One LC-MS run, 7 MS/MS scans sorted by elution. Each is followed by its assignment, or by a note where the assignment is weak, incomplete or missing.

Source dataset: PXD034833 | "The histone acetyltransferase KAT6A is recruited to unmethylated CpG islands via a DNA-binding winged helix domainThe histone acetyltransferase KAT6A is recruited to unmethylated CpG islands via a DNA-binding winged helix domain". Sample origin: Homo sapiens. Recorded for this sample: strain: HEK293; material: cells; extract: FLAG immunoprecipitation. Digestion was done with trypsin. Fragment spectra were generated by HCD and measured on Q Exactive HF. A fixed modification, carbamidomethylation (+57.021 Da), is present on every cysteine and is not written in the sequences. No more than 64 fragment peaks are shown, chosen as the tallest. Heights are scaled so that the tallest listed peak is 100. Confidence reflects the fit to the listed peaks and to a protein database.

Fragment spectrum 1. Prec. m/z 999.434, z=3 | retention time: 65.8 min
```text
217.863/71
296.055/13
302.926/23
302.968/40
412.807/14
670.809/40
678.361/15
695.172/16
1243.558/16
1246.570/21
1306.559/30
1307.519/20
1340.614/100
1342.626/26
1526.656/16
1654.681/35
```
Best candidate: MNEEMRESEGLYGQPGDETYQDIFR picked at isotope +2
How sure: 0.45
Lower-ranked matches: MN[+0.9840]EEMRESEGLYGQPGDETYQDIFR picked at isotope +1 (confidence 0.05); MNEEMRESEGLYGQ[+0.9840]PGDETYQDIFR picked at isotope +1 (confidence 0.05)
Deamidation and a 13C precursor both add about 1 Da.
Precursor neutral mass: 2995.280 Da (M+2 peak)
Fragment matches (top candidate):
* 678.361 = y5
* 1243.558 = y10
* 1340.614 = y11 +P
* 670.809 = y11++
* 1654.681 = b14

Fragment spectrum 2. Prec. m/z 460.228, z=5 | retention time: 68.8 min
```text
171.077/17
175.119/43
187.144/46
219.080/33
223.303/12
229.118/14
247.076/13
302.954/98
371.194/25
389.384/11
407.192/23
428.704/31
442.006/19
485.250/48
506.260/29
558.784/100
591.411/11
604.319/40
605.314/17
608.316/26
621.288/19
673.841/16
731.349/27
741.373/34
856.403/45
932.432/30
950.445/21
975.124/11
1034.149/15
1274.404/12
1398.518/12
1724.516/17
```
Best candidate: KYDVDTLDMVFLDHWKDR picked at isotope +1
How sure: 0.99
Intensity explained: 67%
Bonds covered: 12 of 17
Species: Homo sapiens
Precursor neutral mass: 2296.104 Da (M+1 peak)
Fragment matches:
* 175.119 = y1 +R
* 604.319 = y4 +WKD
* 741.373 = y5 +H
* 371.194 = y5++
* 856.403 = y6 +D
* 428.704 = y6++
* 485.250 = y7++ +L
* 558.784 = y8++ +F
* 608.316 = y9++ +V
* 673.841 = y10++ +M
* 731.349 = y11++ +D
* 407.192 = b3 +KYD
* 506.260 = b4 +V
* 621.288 = b5 +D
* 950.445 = b8 +TLD
* 932.432 = b8-H2O
* 219.080 = int(DM-CO)
* 229.118 = int(LD)
* 247.076 = int(DM)

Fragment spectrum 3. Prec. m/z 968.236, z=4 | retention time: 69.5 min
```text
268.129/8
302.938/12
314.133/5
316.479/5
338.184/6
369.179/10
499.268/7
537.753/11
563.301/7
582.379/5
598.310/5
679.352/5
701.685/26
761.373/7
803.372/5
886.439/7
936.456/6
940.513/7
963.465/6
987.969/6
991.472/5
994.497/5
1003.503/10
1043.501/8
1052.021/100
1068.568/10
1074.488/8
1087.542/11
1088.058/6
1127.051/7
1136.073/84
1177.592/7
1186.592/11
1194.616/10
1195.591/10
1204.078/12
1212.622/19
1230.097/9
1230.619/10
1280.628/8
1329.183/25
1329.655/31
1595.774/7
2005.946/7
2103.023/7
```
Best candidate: QLVKAEAEAGAGSPTSTPAPPEALSSEMSELSARLEEK picked at isotope +1
How sure: 0.90
Intensity explained: 68%
Bonds covered: 13 of 37
Species: Homo sapiens
Precursor neutral mass: 3868.915 Da (M+1 peak)
Fragment matches:
* 1595.774 = y14
* 2005.946 = y18
* 1003.503 = y18++
* 2103.023 = y19 +P
* 1052.021 = y19++
* 701.685 = y19+++
* 1087.542 = y20++ +A
* 1136.073 = y21++ +P
* 1186.592 = y22++ +T
* 1230.097 = y23++ +S
* 1280.628 = y24++ +T
* 886.439 = y25+++ +P
* 940.513 = b9
* 499.268 = b10++ +G
* 1068.568 = b11 +A
* 563.301 = b12++ +G
* 1212.622 = b13 +S
* 994.497 = y18-H2O++
* 1043.501 = y19-NH3++
* 1127.051 = y21-H2O++
* 1177.592 = y22-H2O++
* 1194.616 = b13-H2O
* 1195.591 = b13-NH3
* 598.310 = b13-NH3++
* 963.465 = prec-H2O++++

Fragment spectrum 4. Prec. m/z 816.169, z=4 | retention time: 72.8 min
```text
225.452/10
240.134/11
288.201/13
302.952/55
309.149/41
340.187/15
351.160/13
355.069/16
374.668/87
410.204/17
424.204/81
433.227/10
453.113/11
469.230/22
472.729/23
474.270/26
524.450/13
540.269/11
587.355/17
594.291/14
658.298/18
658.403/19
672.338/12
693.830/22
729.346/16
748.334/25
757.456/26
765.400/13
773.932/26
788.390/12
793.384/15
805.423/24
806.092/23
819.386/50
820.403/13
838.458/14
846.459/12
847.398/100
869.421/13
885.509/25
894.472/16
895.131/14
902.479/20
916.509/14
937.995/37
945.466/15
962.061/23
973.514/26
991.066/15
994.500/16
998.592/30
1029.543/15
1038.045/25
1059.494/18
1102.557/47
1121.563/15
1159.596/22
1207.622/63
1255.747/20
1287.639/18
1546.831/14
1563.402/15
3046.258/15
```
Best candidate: HRDHAMVPLEEAAQEYQEKLQVALGELR picked at isotope +1
How sure: 0.99
Intensity explained: 62%
Bonds covered: 18 of 27
Species: Homo sapiens
Precursor neutral mass: 3260.647 Da (M+1 peak)
Fragment matches:
* 288.201 = y2 +LR
* 474.270 = y4 +GE
* 587.355 = y5 +L
* 757.456 = y7 +VA
* 885.509 = y8 +Q
* 998.592 = y9 +L
* 1255.747 = y11 +EK
* 1546.831 = y13 +YQ
* 773.932 = y13++
* 838.458 = y14++ +E
* 902.479 = y15++ +Q
* 937.995 = y16++ +A
* 973.514 = y17++ +A
* 1038.045 = y18++ +E
* 1102.557 = y19++ +E
* 1207.622 = y21++ +PL
* 805.423 = y21+++
* 309.149 = b5++
* 748.334 = b6 +M
* 374.668 = b6++
* 847.398 = b7 +V
* 424.204 = b7++
* 472.729 = b8++ +P
* 693.830 = b12++
* 729.346 = b13++ +A
* 793.384 = b14++ +Q
* 1029.543 = y18-NH3++
* 340.187 = int(PLE)
* 469.230 = int(PLEE)
* 540.269 = int(PLEEA)

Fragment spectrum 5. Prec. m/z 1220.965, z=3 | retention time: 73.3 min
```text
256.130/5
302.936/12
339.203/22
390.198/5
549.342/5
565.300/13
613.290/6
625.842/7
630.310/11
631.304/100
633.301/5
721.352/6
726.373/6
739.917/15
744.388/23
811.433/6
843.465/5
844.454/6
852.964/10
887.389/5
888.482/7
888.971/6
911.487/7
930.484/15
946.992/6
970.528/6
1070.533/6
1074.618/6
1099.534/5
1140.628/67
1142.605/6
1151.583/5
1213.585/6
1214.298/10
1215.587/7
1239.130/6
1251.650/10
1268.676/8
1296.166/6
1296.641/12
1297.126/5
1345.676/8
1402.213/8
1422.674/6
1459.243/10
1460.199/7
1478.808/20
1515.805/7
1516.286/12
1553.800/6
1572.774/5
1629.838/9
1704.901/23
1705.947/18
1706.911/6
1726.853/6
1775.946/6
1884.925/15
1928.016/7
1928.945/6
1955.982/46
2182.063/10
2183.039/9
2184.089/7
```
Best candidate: ATTENLLNLVDQEERSAAPEPIQPISVIPGSGGEK picked at isotope +1
How sure: 0.90
Intensity explained: 70%
Bonds covered: 16 of 34
Species: Homo sapiens
Precursor neutral mass: 3659.873 Da (M+1 peak)
Fragment matches:
* 390.198 = y4
* 631.304 = y7 +PGS
* 744.388 = y8 +I
* 843.465 = y9 +V
* 930.484 = y10 +S
* 1140.628 = y12 +PI
* 1268.676 = y13 +Q
* 1478.808 = y15 +PI
* 739.917 = y15++
* 1704.901 = y17 +PE
* 852.964 = y17++
* 1775.946 = y18 +A
* 888.482 = y18++
* 1296.166 = y25++
* 1345.676 = y26++ +V
* 1402.213 = y27++ +L
* 1459.243 = y28++ +N
* 1515.805 = y29++ +L
* 630.310 = b6
* 970.528 = b9 +LNL
* 1726.853 = b15
* 1884.925 = b17 +SA
* 1955.982 = b18 +A
* 2182.063 = b20 +PE
* 1251.650 = y13-NH3
* 625.842 = y13-H2O++
* 844.454 = y17-NH3++
* 256.130 = b3-H2O
* 613.290 = b6-NH3
* 726.373 = b7-NH3
* 339.203 = int(PIQ)
* 549.342 = int(PIQPI)
* 565.300 = int(PEPIQ)

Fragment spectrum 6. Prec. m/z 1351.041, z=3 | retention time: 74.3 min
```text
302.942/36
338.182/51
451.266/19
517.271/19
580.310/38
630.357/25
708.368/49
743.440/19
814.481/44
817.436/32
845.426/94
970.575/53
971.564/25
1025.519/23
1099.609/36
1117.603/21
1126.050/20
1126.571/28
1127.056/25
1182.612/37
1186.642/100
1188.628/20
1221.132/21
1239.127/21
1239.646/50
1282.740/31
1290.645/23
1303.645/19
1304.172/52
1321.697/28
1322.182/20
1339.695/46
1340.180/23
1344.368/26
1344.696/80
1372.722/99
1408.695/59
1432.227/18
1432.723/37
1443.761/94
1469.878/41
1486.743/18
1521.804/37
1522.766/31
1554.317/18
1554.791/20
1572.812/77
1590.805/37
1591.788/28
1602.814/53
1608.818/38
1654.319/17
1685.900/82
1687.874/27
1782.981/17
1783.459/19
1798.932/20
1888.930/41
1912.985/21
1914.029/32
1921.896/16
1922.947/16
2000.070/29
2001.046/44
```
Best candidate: SHILEQHPHTLDLSPSEKSNILEAWSEGVALLQDVR picked at isotope +2
How sure: 0.90
Intensity explained: 68%
Bonds covered: 23 of 35
Species: Homo sapiens
Precursor neutral mass: 4050.101 Da (M+2 peak)
Fragment matches:
* 517.271 = y4
* 630.357 = y5 +L
* 743.440 = y6 +L
* 814.481 = y7 +A
* 970.575 = y9 +GV
* 1099.609 = y10 +E
* 1186.642 = y11 +S
* 1372.722 = y12 +W
* 1443.761 = y13 +A
* 1572.812 = y14 +E
* 1685.900 = y15 +L
* 1912.985 = y17 +NI
* 2000.070 = y18 +S
* 1221.132 = y22++
* 1554.317 = y28++
* 1602.814 = y29++ +P
* 338.182 = b3 +SHI
* 451.266 = b4 +L
* 580.310 = b5 +E
* 708.368 = b6 +Q
* 845.426 = b7 +H
* 1408.695 = b12
* 1521.804 = b13 +L
* 1608.818 = b14 +S
* 1025.519 = b18++
* 1126.050 = b20++ +SN
* 1182.612 = b21++ +I
* 1239.127 = b22++ +L
* 1303.645 = b23++ +E
* 1432.227 = b25++ +AW
* 1554.791 = y14-H2O
* 1590.805 = b14-H2O
* 1591.788 = b14-NH3
* 1687.874 = b15-H2O
* 817.436 = a7
* 1344.368 = prec-H2O+++
* 1344.696 = prec-NH3+++
* 1432.723 = b25++ 13C

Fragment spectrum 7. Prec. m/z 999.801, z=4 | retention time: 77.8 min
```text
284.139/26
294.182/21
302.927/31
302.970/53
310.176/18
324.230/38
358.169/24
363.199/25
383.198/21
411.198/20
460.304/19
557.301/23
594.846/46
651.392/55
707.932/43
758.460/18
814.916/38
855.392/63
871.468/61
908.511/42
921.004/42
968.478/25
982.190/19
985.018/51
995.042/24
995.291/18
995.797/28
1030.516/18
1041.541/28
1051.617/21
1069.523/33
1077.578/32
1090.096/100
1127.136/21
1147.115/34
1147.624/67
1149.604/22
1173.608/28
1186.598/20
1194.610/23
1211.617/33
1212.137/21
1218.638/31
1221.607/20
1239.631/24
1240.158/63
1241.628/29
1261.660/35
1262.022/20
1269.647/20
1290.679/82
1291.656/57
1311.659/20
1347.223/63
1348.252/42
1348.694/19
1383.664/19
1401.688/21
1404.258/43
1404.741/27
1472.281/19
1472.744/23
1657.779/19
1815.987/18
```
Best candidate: IVKHAFEIIHLLTGENPLQVLVNAIINSGPREDSTR picked at isotope +2
How sure: 0.90
Intensity explained: 52%
Bonds covered: 15 of 35
Species: Homo sapiens
Precursor neutral mass: 3995.175 Da (M+2 peak)
Fragment matches:
* 363.199 = y3 +STR
* 411.198 = y11+++
* 814.916 = y15++
* 871.468 = y16++ +L
* 921.004 = y17++ +V
* 985.018 = y18++ +Q
* 1090.096 = y20++ +PL
* 1147.115 = y21++ +N
* 1211.617 = y22++ +E
* 1240.158 = y23++ +G
* 1290.679 = y24++ +T
* 1347.223 = y25++ +L
* 1472.281 = y27++ +HL
* 1218.638 = y33+++
* 1051.617 = b9
* 594.846 = b10++ +H
* 651.392 = b11++ +L
* 707.932 = b12++ +L
* 758.460 = b13++ +T
* 1815.987 = b16 +GEN
* 908.511 = b16++
* 1127.136 = b20++
* 324.230 = b3-NH3
* 460.304 = b4-H2O
* 995.042 = prec-NH3++++
* 995.291 = prec-NH3++++ 13C
* 1147.624 = y21++ 13C